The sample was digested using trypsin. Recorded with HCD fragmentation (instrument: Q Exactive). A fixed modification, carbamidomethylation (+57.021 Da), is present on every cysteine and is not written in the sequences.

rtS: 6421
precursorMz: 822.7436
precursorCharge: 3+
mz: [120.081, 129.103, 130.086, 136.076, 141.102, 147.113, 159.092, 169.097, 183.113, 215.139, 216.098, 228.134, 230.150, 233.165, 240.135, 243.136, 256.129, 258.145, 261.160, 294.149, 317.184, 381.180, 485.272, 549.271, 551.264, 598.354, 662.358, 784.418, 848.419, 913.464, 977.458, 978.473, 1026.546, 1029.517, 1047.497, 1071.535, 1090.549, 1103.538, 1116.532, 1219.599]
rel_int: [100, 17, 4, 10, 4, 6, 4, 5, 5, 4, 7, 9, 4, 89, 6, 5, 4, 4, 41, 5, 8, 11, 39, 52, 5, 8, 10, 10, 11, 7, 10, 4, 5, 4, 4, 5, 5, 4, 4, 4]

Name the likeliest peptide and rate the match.
FLLNTNWTEKELEGELPASM(+15.99)K [99%]

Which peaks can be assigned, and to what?
- 120.08: imm(F)
- 129.10: y1-H2O
- 130.09: y1-NH3
- 141.10: internal PA-CO
- 147.11: y1
- 159.09: imm(W)
- 169.10: internal PA
- 215.14: internal EL-CO
- 216.10: internal NT
- 228.13: internal LN
- 230.15: y2-CH4SO
- 233.17: a2
- 240.14: internal EK-H2O
- 243.14: internal EL
- 256.13: internal PAS
- 258.15: internal EK
- 261.16: b2
- 294.15: y2
- 317.18: y3-CH4SO
- 381.18: y3
- 485.27: y5-CH4SO
- 549.27: y5
- 598.35: y6-CH4SO
- 662.36: y6
- 784.42: y8-CH4SO
- 848.42: y8
- 913.46: y9-CH4SO
- 977.46: y9
- 1026.55: y10-CH4SO
- 1071.54: y19-CH4SO^2+
- 1090.55: y10
- 1103.54: y19^2+
- 1219.60: y11

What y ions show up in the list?
y1, y2, y3, y5, y6, y8, y9, y10, y11 and y19.

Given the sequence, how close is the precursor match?
Computed m/z 822.7456, giving -2.4 ppm error.